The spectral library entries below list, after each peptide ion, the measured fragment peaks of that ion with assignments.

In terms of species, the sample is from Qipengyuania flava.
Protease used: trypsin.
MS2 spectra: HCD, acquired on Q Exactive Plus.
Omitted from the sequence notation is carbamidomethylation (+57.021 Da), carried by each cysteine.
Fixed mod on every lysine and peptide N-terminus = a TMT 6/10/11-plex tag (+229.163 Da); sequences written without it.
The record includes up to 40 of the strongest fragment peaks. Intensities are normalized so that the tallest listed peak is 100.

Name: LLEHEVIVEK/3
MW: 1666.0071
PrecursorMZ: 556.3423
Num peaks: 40
102.0550 9 imm(E)
110.0653 2
110.0713 74 imm(H)
136.0756 2
175.1183 3
185.1649 5
201.1228 4 int EV-CO
229.1179 3 int EV
230.1696 17 tag ion
248.1798 3
267.1077 4 int EH
315.2588 2 a1
343.2527 6 b1
347.7236 5
361.2213 4
361.6761 2
361.7225 74 b4 2+
376.2752 26 y1
412.2462 21
417.2388 3 b5-H2O 2+
425.7433 5
426.2436 100 b5 2+
452.7752 3
456.3371 8 b2
461.7812 11
466.7708 3 b6-H2O 2+
475.7778 31 b6 2+
487.3039 3 y2-H2O
504.3145 3
505.3167 36 y2
584.3743 3
585.3795 64 b3
604.2867 2
604.3854 49 y3
694.4482 3
717.4685 34 y4
722.4373 14 b4
816.5393 14 y5
851.4826 6 b5
945.5788 4 y6
Posterior probability: 99%